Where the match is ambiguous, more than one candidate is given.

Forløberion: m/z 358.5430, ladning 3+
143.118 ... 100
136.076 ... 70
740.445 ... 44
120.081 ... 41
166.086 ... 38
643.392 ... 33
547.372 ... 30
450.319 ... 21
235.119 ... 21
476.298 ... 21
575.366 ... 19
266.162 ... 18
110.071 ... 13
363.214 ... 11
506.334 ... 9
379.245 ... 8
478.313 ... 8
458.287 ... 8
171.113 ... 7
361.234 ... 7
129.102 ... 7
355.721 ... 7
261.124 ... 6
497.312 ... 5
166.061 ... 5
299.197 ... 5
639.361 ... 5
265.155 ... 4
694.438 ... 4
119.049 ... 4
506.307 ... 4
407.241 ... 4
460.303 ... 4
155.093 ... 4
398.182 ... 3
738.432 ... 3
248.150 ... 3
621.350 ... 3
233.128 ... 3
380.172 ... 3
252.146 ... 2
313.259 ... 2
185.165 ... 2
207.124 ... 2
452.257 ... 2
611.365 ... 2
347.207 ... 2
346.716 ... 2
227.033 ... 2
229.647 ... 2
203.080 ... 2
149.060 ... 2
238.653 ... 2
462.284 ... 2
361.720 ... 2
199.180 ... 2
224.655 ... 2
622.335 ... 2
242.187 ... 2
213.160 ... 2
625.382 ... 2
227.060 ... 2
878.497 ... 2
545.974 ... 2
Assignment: GIYPHKLVF
Match confidence: 99%
Precursor error: +0.2 ppm
Matched intensity: 74%
Bond coverage: 6 of 8
Precursor neutral mass: 1072.607 Da
Order taken from the database: G1-I2, K6-L7
Fragment ions: y_1 = 166.086, y_2 = 265.155, y_4 = 506.334, y_5 = 643.392, y_6 = 740.445, y_7^2+ = 452.257, b_2 = 171.113, a_2 = 143.118, int LV-28 = 185.165, int PH-28 = 207.124, int LV = 213.160, int YP-28 = 233.128, int PH = 235.119, int KL = 242.187, int YP = 261.124, int HK = 266.162, int PHK = 363.214, int HKL = 379.245, int YPH = 398.182, int PHKL = 476.298, int HKLV = 478.313, int PHKLV = 575.366, imm(H) = 110.071, imm(F) = 120.081, imm(Y) = 136.076

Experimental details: Source organism: Homo sapiens. Conditions of this sample: material: lung tumor tissue; clinical group: non-small cell lung carcinoma; extract: MHC class I immunoprecipitation (W6/32), eluted peptides. Enzyme field: none; sample not digested. Data acquired on orbitrap.